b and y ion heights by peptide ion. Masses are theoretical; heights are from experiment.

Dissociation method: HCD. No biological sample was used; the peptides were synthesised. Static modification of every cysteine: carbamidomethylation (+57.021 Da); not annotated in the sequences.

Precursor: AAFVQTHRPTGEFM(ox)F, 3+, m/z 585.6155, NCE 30
143.08 90 b2
166.09 509 y1
290.15 190 b3
313.12 70 y2
389.22 60 b4
456.25 30 b8^2
583.81 20 b11^2
618.32 10 b6
648.33 869 b12^2
721.86 999 b13^2
733.35 30 y12^2
755.38 40 b7
795.38 310 b14^2
806.88 40 y13^2
911.48 70 b8

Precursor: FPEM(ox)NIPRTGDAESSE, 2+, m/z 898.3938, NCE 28
148.06 90 y1
235.09 140 y2
245.13 120 b2
322.12 70 y3
451.17 30 y4
521.21 60 b4
522.20 50 y5
635.25 80 b5
637.80 90 b11^2
638.29 50 y12^2
673.31 30 b12^2
694.25 10 y7
737.84 210 b13^2
748.33 270 b6
781.35 120 b14^2
795.30 20 y8
824.87 430 b15^2
951.40 60 y9
1001.49 20 b8
1048.45 999 y10
1159.56 20 b10
1161.54 90 y11
1274.58 30 b11
1275.58 150 y12
1345.62 20 b12
1422.62 60 y13
1474.66 40 b13
1551.66 60 y14

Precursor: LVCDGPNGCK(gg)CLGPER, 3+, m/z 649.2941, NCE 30
175.12 180 y1
213.16 370 b2
373.19 100 b3
401.21 170 y3
458.24 739 y4
487.25 60 y7^2
571.32 310 y5
595.77 70 y9^2
701.32 480 y11^2
729.83 719 y12^2
731.35 430 y6
787.35 260 y13^2
867.36 999 y14^2
916.90 190 y15^2
973.49 180 y7
1133.52 110 y8
1190.54 240 y9

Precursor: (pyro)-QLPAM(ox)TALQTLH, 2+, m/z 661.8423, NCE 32
156.08 999 y1
225.12 40 b2
269.16 190 y2
322.18 230 b3
370.21 170 y3
393.21 150 b4
498.27 120 y4
549.78 849 y10^2
611.35 210 y5
682.39 180 y6
783.44 310 y7
930.47 160 y8
1001.51 90 y9

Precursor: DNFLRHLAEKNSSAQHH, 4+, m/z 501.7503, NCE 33
156.08 999 y1
230.08 160 b2
246.62 10 y4^2
290.14 20 y5^2
293.14 80 y2
333.65 30 y6^2
377.15 30 b3
390.67 10 y7^2
392.20 90 b6^2
407.87 20 y11^3
421.19 30 y3
448.74 50 b7^2
453.56 10 y12^3
454.72 40 y8^2
475.91 10 b12^3
484.26 70 b8^2
492.23 140 y4
505.59 20 y13^3
519.24 30 y9^2
543.29 70 y14^3
548.78 60 b9^2
554.76 80 y10^2
579.26 90 y5
592.31 90 y15^3
611.30 50 y11^2
612.83 60 b10^2
616.97 30 b16^3
630.32 20 y16^3
646.33 50 b5
666.30 80 y6
669.85 30 b11^2
780.34 40 y7
783.39 70 b6
792.40 20 b14^2
856.43 40 b15^2
896.47 10 b7
967.51 10 b8
1096.55 20 b9

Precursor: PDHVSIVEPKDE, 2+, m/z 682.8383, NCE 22
148.06 272 y1
213.09 40 b2
263.09 81 y2
350.15 252 b3
391.18 61 y3
449.21 383 b4
488.24 999 y4
536.25 141 b5
551.80 121 b10^2
576.80 504 y10^2
609.31 474 b11^2
617.28 252 y5
634.31 111 y11^2
649.33 242 b6
716.35 252 y6
748.40 303 b7
829.43 71 y7
877.44 726 b8
916.46 494 y8
1015.53 131 y9

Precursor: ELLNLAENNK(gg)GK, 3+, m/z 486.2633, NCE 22
147.11 60 y1
204.13 260 y2
243.13 160 b2
337.68 70 y5^2
356.22 40 b3
402.20 140 y6^2
437.72 859 y7^2
446.27 130 y3
470.26 90 b4
494.26 729 y8^2
551.29 929 y9^2
560.32 130 y4
583.34 180 b5
607.83 999 y10^2
654.38 60 b6
674.36 280 y5
803.40 430 y6
874.44 300 y7
987.52 70 y8

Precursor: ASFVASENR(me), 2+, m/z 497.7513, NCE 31
159.08 50 b2
189.13 30 y1
303.18 110 y2
306.14 120 b3
405.21 40 b4
432.22 50 y3
519.25 340 y4
590.29 999 y5
689.36 370 y6
836.43 90 y7

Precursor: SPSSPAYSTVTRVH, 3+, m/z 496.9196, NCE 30
156.08 380 y1
185.09 519 b2
255.15 70 y2
256.65 40 y4^2
272.12 150 b3
306.18 130 y5^2
356.71 130 y6^2
359.16 110 b4
400.22 200 y7^2
411.25 160 y3
481.76 170 y8^2
512.29 759 y4
517.27 110 y9^2
527.25 220 b6
565.80 999 y10^2
609.32 320 y11^2
611.36 519 y5
652.83 370 y12^2
690.31 90 b7
701.36 140 y13^2
712.41 490 y6
799.44 539 y7
962.51 260 y8
1033.54 90 y9
1130.60 50 y10

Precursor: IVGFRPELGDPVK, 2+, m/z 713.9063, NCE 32
147.11 260 y1
213.16 60 b2
246.18 60 y2
270.18 10 b3
343.23 539 y3
515.28 20 y5
542.79 40 b10^2
573.35 50 b5
591.32 10 b11^2
607.83 20 y11^2
628.37 20 y6
657.36 40 y12^2
799.45 60 b7
854.46 40 y8
912.53 20 b8
969.55 30 b9
1084.58 999 b10
1181.63 20 b11
1214.65 40 y11
1280.70 100 b12
1313.72 10 y12

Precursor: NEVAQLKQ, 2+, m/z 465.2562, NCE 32
147.08 509 y1
244.09 999 b2
275.17 729 y2
343.16 390 b3
388.26 400 y3
414.20 70 b4
516.31 380 y4
587.35 799 y5
686.42 549 y6
815.46 80 y7

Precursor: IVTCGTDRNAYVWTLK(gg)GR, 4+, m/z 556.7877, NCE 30
175.12 90 y1
213.16 300 b2
232.14 220 y2
237.64 10 y3^2
294.18 70 y4^2
314.21 20 b3
344.71 30 y5^2
437.75 40 y6^2
474.28 500 y3
509.24 60 b9^2
531.26 20 b5
544.76 130 b10^2
587.36 679 y4
626.29 40 b11^2
632.31 20 b6
688.41 999 y5
739.40 50 y11^2
847.44 50 y13^2
874.49 669 y6
875.95 400 y14^2
955.97 140 y15^2
973.56 150 y7
1006.49 30 y16^2
1088.52 100 b10